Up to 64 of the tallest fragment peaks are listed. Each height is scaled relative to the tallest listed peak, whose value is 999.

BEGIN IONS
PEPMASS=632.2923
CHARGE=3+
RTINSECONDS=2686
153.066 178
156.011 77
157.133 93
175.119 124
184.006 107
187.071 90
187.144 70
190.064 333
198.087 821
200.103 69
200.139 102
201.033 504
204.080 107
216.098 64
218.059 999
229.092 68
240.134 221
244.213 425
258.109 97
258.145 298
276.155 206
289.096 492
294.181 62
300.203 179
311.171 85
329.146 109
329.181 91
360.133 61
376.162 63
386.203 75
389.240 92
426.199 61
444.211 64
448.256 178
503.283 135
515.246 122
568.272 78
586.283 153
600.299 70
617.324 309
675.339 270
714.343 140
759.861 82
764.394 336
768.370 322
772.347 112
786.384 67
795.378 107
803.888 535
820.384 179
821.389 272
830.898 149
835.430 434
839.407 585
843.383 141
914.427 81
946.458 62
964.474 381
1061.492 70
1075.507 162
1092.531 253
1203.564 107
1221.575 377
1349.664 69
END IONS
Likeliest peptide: GC[Carbamidomethyl]AAGEKEQEAFNNLEK (firm, 99%)
PTMs: carbamidomethylation on C2
Monoisotopic mass: 1893.8527 Da
Explained intensity: 62%
Protein match: Proteasome subunit alpha type (EHI_153190, C4LSB1)
Position in protein: 162-178
Species: Entamoeba histolytica
Neutral mass: 1893.855 Da
Peaks accounted for: b2 218.059 | y15^2 839.407 | y14^2 803.888 | b3 289.096 | y7 835.430 | y8 964.474 | y10 1221.575 | y6 764.394 | a2 190.064 | y13^2 768.370 | y5 617.324 | y2-H2O 258.145 | y11^2 675.339 | y9 1092.531 | y2 276.155 | y9-NH3 1075.507 | y15-NH3^2 830.898 | y4 503.283 | EKEQ internal 515.246 | QEA internal 329.146 | y10-H2O 1203.564 | y14-NH3^2 795.378 | EQ internal 258.109 | y3 389.240 | GE internal 187.071 | y13-NH3^2 759.861 | KEQ internal 386.203 | y5-NH3 600.299 | AAG internal 200.103 | y11 1349.664 | NN internal 229.092 | GEKE internal 444.211 | FNN internal 376.162 | y8-H2O 946.458 | b4 360.133

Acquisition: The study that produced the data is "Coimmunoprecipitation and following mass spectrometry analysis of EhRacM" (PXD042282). The origin of the sample is Entamoeba histolytica HM-1:IMSS. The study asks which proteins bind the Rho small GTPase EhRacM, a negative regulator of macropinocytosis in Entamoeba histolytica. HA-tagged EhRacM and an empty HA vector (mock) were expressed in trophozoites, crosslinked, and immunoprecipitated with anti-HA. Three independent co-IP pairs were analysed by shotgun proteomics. Cleavage enzyme: trypsin. The data come from Orbitrap Fusion Lumos.